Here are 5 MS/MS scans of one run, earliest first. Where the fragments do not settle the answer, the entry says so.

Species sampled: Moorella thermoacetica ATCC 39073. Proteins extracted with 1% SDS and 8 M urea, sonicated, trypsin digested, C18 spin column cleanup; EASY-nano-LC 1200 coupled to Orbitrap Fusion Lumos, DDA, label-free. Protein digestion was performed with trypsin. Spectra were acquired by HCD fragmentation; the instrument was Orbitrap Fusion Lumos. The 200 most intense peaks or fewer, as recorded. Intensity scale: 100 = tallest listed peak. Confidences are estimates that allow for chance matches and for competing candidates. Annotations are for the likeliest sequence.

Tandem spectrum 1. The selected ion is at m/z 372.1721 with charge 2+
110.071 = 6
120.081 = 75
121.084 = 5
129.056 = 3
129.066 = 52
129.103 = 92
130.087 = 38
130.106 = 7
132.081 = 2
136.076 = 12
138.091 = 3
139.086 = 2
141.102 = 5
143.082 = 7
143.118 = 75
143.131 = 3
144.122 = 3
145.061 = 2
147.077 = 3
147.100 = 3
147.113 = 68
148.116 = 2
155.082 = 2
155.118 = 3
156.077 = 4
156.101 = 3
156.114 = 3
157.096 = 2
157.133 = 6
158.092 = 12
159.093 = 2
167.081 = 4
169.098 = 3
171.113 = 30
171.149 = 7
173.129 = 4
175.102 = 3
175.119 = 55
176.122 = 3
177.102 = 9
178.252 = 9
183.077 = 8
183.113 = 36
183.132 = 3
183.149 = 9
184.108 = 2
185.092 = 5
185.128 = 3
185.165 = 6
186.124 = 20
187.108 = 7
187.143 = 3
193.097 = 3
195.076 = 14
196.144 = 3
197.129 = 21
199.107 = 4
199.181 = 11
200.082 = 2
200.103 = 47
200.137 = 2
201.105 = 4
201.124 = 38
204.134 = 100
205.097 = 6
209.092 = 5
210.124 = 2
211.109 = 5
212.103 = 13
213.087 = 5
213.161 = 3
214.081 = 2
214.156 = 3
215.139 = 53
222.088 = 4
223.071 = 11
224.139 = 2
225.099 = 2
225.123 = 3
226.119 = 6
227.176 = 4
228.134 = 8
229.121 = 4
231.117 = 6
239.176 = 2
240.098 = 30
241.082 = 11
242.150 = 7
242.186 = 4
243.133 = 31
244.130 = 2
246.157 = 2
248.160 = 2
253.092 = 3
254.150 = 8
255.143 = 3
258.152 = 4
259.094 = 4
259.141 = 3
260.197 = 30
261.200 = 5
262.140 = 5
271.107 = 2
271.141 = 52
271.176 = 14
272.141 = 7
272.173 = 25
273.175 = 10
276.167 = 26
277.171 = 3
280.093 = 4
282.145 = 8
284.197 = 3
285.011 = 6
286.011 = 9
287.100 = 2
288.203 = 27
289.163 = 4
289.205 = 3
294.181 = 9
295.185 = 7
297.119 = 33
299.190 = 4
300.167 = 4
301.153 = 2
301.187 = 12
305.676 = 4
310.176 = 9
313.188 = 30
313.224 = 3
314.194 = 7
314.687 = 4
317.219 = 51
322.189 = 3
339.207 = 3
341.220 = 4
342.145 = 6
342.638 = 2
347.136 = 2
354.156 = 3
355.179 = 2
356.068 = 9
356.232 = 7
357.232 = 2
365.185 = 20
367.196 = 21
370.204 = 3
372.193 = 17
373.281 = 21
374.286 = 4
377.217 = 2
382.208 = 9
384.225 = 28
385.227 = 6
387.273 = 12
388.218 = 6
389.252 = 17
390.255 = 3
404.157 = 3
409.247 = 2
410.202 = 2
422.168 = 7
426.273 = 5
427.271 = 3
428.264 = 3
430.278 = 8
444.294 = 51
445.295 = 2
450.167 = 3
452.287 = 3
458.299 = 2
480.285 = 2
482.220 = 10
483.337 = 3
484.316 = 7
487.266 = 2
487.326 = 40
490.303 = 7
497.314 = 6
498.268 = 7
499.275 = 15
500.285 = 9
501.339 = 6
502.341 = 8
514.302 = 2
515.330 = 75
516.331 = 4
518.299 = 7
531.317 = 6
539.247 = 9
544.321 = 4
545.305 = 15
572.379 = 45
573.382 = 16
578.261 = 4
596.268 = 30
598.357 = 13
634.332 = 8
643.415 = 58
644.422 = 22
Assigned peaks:
147.11 → y1
310.18 → y2
367.20 → y3
482.22 → y4
539.25 → y5
596.27 → y6
205.10 → b2
129.10 → y1-H2O
130.09 → y1-NH3
177.10 → a2
120.08 → imm. F
136.08 → imm. Y
121.08 → imm. F M+1
130.11 → y1-H2O M+1
148.12 → y1 M+1
Matches:
1) FGGN(+0.98)GYK [90%]
Cleavages seen: 6 of 6

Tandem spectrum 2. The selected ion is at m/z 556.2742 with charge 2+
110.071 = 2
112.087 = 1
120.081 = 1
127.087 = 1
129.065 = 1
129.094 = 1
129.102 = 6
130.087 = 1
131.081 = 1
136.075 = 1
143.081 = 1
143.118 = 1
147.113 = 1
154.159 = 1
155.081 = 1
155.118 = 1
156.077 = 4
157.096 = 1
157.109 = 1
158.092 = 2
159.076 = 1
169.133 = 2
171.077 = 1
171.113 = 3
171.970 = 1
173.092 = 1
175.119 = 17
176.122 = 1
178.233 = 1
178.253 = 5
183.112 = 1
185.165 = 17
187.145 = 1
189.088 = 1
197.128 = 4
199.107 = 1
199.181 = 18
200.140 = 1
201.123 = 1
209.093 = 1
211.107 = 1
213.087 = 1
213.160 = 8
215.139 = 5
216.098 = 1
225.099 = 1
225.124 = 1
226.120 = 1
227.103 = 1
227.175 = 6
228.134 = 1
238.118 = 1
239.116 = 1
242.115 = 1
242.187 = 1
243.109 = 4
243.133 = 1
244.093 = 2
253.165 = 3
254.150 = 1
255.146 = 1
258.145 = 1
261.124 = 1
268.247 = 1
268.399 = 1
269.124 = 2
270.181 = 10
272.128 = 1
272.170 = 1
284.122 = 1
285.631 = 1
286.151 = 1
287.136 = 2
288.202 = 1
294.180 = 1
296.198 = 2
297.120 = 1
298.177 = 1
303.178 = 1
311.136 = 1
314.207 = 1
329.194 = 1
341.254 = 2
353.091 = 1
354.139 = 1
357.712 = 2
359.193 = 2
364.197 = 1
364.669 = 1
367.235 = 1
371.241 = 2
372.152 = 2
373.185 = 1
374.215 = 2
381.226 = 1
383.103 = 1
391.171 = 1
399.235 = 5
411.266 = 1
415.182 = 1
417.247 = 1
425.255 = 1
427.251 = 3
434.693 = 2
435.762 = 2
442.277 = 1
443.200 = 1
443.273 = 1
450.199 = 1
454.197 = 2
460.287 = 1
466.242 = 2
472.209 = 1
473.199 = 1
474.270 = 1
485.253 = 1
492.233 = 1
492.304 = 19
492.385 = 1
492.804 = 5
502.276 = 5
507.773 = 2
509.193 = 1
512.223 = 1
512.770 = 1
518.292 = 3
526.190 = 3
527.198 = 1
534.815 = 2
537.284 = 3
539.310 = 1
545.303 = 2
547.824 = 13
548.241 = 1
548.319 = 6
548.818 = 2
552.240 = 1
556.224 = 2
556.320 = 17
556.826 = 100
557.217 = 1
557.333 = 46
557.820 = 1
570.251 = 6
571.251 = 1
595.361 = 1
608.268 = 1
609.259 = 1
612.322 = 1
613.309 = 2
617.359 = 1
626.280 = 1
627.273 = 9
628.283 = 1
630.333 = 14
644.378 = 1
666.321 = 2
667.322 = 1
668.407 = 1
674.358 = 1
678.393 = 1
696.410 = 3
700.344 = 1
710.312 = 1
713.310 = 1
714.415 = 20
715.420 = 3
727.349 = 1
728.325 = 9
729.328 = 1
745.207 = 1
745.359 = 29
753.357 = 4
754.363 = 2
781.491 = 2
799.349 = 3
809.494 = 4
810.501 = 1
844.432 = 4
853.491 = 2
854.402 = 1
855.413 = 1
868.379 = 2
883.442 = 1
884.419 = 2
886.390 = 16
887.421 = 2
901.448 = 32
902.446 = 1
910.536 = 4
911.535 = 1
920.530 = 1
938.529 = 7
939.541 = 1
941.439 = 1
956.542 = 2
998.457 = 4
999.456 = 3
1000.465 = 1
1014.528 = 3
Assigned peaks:
175.12 → y1
466.24 → y4
537.28 → y5
666.32 → y6
753.36 → y7
854.40 → y8
941.44 → y9
998.46 → y10
171.11 → b2
258.15 → b3
359.19 → b4
157.11 → y1-H2O
158.09 → y1-NH3
143.12 → a2
112.09 → imm. R-NH3
120.08 → imm. F
176.12 → y1 M+1
667.32 → y6 M+1
754.36 → y7 M+1
855.41 → y8 M+1
999.46 → y10 M+1
1000.47 → y10 M+2
Matches:
1) LGSTSEAGSFR [90%]
Cleavages seen: 8 of 10

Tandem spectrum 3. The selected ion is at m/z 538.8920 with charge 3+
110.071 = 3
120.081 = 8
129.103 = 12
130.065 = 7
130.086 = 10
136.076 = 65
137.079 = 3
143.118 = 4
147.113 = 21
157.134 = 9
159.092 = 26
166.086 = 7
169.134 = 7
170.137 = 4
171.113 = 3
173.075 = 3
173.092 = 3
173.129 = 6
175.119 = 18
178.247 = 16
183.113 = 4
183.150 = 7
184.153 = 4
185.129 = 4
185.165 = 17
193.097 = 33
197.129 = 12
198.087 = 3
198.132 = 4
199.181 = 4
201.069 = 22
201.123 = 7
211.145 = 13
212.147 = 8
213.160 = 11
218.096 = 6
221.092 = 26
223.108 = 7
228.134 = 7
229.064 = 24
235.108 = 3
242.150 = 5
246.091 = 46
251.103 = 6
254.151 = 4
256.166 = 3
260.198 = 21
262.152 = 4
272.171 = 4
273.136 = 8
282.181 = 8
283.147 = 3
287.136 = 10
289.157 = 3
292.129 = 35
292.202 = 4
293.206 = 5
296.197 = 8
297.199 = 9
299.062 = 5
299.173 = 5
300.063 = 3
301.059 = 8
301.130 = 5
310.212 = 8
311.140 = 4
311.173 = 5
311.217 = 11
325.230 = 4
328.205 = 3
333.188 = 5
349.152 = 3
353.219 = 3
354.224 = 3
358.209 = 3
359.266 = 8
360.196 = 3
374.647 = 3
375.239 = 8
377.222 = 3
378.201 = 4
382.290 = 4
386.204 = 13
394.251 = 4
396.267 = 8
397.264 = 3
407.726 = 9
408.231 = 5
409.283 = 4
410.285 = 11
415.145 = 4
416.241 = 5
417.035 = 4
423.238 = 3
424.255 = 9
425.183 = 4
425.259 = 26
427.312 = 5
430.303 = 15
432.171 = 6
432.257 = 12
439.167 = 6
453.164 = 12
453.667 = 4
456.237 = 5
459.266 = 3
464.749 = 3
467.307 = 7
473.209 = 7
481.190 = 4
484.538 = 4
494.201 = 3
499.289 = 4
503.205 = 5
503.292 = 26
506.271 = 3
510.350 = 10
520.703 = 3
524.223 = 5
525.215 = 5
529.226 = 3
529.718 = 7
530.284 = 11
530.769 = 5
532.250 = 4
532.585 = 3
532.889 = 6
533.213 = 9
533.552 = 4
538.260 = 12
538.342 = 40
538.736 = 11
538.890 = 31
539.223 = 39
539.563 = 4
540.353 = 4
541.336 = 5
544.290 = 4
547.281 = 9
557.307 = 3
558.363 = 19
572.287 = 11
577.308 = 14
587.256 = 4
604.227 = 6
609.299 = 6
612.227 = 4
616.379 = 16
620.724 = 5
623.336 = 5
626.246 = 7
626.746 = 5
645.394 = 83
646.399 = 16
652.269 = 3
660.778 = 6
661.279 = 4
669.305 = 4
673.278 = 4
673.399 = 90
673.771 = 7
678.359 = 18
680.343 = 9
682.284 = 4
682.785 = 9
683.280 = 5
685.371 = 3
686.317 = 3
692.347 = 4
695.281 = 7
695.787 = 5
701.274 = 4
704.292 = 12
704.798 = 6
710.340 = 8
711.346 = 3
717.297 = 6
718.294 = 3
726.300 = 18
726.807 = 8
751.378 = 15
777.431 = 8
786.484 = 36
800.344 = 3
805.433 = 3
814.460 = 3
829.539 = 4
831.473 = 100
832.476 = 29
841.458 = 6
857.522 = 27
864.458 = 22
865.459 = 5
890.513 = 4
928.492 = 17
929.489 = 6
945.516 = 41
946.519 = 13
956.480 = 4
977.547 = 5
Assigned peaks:
175.12 → y1
375.24 → y3
547.28 → y5
710.34 → y6
439.17 → y7^2
525.22 → y9^2
626.25 → y11^2
682.79 → y12^2
726.30 → y13^2
484.54 → y13^3
251.10 → b2
358.21 → y3-NH3
692.35 → y6-H2O
673.77 → y12-H2O^2
717.30 → y13-H2O^2
223.11 → a2
532.89 → p-H2O^3
533.21 → p-NH3^3
538.89 → p^3
136.08 → imm. Y
137.08 → imm. Y M+1
533.55 → p-NH3^3 M+1
539.22 → p^3 M+1
626.75 → y11^2 M+1
711.35 → y6 M+1
726.81 → y13^2 M+1
Matches:
1) YSISDTAEYGDVTR and a calcium ion in place of two protons (+37.947 Da), position not fixed by the fragments [40%]

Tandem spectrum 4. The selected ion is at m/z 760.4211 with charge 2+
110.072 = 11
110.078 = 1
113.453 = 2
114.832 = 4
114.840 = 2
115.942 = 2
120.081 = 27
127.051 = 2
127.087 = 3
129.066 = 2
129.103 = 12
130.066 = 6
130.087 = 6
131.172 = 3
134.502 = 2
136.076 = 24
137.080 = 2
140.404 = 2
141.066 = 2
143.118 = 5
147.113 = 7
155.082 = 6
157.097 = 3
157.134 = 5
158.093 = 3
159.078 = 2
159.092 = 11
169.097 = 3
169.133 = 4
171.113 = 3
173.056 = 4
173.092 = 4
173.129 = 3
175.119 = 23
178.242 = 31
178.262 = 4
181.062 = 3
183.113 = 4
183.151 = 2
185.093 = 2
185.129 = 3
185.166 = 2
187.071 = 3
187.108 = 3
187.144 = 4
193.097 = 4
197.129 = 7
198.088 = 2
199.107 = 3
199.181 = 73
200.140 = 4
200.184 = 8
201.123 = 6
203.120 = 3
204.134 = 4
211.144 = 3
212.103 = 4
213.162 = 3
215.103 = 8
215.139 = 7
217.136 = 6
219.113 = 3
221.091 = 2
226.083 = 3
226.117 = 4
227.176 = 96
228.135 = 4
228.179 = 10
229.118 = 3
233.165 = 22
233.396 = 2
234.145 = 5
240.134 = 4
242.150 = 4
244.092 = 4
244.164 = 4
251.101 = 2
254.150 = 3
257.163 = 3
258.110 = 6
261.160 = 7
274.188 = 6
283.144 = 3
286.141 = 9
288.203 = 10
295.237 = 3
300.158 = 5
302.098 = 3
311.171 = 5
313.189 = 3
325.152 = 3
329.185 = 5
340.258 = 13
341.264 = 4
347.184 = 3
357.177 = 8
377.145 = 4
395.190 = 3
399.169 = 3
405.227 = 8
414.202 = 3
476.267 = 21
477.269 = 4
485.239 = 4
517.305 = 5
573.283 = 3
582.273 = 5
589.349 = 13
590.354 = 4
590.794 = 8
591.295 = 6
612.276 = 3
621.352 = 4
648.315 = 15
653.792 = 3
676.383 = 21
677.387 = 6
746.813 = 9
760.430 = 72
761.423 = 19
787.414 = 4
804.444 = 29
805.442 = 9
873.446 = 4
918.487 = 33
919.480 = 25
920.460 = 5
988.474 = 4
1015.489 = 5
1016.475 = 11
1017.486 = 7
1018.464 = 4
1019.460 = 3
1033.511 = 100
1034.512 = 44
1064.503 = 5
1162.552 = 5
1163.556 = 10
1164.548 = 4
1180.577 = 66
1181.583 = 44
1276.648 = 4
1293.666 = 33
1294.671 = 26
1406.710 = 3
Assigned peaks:
175.12 → y1
274.19 → y2
405.23 → y3
476.27 → y4
589.35 → y5
676.38 → y6
804.44 → y7
918.49 → y8
1033.51 → y9
1180.58 → y10
590.79 → y10^2
1293.67 → y11
227.18 → b2
340.26 → b3
158.09 → y1-NH3
257.16 → y2-NH3
787.41 → y7-NH3
1016.48 → y9-NH3
1163.56 → y10-NH3
1276.65 → y11-NH3
199.18 → a2
157.13 → int LA-CO
173.13 → int SL-CO
183.11 → int SL-H2O
185.13 → int LA
201.12 → int SL
233.17 → int LF-CO
261.16 → int LF
311.17 → int QSL-H2O
329.19 → int QSL
377.15 → int FN(+0.98)N
120.08 → imm. F
200.18 → a2 M+1
228.18 → b2 M+1
341.26 → b3 M+1
477.27 → y4 M+1
590.35 → y5 M+1
591.30 → y10^2 M+1
677.39 → y6 M+1
805.44 → y7 M+1
1017.49 → y9-NH3 M+1
1034.51 → y9 M+1
1181.58 → y10 M+1
1294.67 → y11 M+1
Matches:
1) ILLFN(+0.98)NQSLAMVR [98%]
Cleavages seen: 11 of 12

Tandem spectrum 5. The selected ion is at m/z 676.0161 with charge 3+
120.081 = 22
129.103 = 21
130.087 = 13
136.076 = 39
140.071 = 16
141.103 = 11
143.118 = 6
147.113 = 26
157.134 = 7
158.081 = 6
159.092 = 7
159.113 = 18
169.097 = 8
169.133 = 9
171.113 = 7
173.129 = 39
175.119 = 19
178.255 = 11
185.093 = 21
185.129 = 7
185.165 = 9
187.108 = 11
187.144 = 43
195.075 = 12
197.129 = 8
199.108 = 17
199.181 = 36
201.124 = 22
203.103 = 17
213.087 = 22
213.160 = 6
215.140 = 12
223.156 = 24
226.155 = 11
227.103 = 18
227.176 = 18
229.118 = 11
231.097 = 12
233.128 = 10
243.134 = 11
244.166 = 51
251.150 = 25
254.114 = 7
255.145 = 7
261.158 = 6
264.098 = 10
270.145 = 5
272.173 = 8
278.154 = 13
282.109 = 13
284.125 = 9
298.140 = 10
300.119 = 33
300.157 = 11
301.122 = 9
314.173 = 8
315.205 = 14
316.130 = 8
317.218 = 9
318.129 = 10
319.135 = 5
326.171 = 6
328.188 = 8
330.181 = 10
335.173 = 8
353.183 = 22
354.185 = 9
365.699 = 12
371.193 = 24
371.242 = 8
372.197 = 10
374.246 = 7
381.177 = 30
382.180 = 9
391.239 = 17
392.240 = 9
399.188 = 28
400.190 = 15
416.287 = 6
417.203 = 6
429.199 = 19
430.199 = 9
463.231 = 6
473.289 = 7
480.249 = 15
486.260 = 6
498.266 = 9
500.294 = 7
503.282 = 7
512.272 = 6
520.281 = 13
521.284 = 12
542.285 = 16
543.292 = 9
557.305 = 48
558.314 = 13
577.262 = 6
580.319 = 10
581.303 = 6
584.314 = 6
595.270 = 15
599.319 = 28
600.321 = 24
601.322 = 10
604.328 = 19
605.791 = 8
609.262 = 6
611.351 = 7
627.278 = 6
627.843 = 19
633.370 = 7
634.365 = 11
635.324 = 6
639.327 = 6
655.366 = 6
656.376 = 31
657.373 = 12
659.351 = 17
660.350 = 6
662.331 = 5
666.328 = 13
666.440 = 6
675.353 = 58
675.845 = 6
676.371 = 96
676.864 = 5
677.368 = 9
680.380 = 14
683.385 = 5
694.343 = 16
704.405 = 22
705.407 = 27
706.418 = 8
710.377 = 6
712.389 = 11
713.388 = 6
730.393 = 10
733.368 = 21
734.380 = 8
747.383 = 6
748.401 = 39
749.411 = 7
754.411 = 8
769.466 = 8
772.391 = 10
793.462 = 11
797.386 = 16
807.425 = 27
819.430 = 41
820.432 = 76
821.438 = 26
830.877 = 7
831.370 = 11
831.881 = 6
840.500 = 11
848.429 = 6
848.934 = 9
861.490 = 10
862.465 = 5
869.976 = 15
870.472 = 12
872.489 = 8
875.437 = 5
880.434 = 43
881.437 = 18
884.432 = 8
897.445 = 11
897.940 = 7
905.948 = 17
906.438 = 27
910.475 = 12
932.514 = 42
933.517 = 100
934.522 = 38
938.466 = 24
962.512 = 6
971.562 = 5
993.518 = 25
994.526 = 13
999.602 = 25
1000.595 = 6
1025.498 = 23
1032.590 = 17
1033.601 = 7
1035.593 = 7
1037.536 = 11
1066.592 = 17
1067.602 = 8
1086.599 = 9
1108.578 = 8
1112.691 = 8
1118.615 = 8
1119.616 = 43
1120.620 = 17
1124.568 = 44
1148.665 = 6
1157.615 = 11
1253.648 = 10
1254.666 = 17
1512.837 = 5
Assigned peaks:
175.12 → y1
473.29 → y4
604.33 → y5
733.37 → y6
880.43 → y7
993.52 → y8
1253.65 → y10
848.43 → y15^2
201.12 → b2
417.20 → b4
772.39 → b8
399.19 → b4-H2O
173.13 → a2
120.08 → imm. F
136.08 → imm. Y
400.19 → b4-H2O M+1
848.93 → y15^2 M+1
881.44 → y7 M+1
994.53 → y8 M+1
Matches:
1) TVESAGINPYLFEMANIR isolated at M+1 [80%]